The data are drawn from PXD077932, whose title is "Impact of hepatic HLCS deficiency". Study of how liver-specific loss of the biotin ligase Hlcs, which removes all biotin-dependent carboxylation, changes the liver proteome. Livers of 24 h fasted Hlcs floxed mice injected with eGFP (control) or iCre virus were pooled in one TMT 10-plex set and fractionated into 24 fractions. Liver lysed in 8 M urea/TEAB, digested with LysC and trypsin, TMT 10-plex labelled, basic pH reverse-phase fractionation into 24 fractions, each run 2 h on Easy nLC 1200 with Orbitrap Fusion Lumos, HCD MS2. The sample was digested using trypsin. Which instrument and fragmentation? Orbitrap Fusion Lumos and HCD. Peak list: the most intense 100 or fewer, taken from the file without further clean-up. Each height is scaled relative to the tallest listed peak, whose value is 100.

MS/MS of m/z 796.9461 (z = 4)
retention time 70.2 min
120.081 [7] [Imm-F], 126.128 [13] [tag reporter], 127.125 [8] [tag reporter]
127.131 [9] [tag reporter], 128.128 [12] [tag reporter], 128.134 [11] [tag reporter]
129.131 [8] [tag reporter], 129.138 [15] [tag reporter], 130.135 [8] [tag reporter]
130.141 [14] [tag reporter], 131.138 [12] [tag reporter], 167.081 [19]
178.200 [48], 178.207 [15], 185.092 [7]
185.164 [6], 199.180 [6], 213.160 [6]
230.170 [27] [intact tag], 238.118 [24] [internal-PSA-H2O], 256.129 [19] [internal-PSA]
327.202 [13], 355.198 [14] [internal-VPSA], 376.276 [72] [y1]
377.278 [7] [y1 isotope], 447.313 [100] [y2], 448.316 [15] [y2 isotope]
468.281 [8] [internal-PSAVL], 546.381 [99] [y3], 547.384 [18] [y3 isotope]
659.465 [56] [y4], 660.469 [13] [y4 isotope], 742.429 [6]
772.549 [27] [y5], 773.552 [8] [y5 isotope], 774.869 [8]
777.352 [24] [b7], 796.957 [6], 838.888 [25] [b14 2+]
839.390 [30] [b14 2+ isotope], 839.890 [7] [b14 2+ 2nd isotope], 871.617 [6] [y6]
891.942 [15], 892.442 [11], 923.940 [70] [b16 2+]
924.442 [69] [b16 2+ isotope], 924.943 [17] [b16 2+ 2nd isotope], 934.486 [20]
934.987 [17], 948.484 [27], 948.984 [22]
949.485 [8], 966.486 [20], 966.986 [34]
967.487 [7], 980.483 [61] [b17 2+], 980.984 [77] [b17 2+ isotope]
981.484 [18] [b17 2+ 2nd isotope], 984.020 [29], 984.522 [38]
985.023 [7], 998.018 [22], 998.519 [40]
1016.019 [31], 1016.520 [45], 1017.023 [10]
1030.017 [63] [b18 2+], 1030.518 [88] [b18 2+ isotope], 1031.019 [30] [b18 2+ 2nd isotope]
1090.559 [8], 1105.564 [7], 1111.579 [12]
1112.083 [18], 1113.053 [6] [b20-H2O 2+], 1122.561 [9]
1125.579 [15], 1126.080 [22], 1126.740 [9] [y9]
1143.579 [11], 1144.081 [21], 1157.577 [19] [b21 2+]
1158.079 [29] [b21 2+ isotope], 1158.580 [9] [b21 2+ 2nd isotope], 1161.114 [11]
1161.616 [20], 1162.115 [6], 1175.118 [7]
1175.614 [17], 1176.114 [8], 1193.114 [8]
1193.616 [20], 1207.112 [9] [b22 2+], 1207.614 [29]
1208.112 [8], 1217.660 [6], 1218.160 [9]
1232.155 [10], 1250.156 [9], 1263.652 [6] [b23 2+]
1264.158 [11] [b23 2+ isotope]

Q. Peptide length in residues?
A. Residues: 27.

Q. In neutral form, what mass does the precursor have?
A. Applying (m/z − 1.00728) × 4 yields 3183.755 Da.

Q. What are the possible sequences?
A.
- RAFSEADM[+15.9949]ERPLQELGLVPSAVLIVAK[+229.1629] - 99%